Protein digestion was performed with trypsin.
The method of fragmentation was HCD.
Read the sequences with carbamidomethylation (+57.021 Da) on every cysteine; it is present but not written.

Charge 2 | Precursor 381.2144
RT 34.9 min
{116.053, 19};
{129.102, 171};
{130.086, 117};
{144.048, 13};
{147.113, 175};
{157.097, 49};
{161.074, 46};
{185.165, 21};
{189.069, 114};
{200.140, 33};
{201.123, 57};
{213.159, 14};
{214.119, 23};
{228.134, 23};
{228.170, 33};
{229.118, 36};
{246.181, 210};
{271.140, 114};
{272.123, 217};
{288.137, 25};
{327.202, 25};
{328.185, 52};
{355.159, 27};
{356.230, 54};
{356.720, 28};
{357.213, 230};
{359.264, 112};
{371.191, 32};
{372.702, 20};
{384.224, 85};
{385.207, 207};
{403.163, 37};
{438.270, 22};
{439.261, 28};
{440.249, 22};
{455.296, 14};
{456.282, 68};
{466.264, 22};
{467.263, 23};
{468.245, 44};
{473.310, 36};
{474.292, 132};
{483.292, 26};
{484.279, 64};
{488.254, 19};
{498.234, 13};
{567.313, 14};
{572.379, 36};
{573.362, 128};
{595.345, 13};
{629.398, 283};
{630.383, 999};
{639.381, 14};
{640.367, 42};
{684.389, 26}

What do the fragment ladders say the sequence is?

With a charge of 2+, the precursor at m/z 381.2144 amounts to 760.414 Da as a neutral molecule.

y ladder from the C-terminus, baseline water + proton = 19.018:
y1 147.113: +128.095 = K
y2 246.181: +99.068 = V
y3 359.264: +113.083 = L/I
y4 474.292: +115.028 = a gap consistent with D
y5 573.362: +99.070 = V
y6 630.383: +57.021 = G
Remainder from the last y ion to MH+: 131.04 = M

b ladder (N-terminus first), start = proton (1.007):
b2 189.069: +188.062 = tentatively G + M, or S + T, order unknown
b3 288.137: +99.068 = V
b4 403.163: +115.026 = a gap consistent with D
Step from the final b ion to the whole peptide (MH+ - H2O): 340.25 = an unresolved gap

That gives MGV<115.026>LVK; these steps do not settle the rest. I and L are not distinguished.

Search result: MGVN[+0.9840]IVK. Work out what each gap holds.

N[+0.9840] accounts for the 115.026 gap (calc. 115.027).
Whole peptide: calculated 760.415 Da, measured 760.414.

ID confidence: 0.99
Matched peaks:
mz,ion
129.102,y1-H2O+
130.086,y1-NH3+
147.113,y1+
157.097,internal-GV
161.074,a2+
185.165,internal-IV-CO
189.069,b2+
201.123,internal-N[+0.9840]I-CO
213.159,internal-IV
228.170,y2-H2O+
229.118,internal-N[+0.9840]I
246.181,y2+
272.123,internal-GVN[+0.9840]
288.137,b3+
328.185,internal-VN[+0.9840]I
359.264,y3+
372.702,parent-NH3++
385.207,internal-GVN[+0.9840]I
403.163,b4+
456.282,y4-H2O+
474.292,y4+
498.234,b5-H2O+
573.362,y5+
630.383,y6+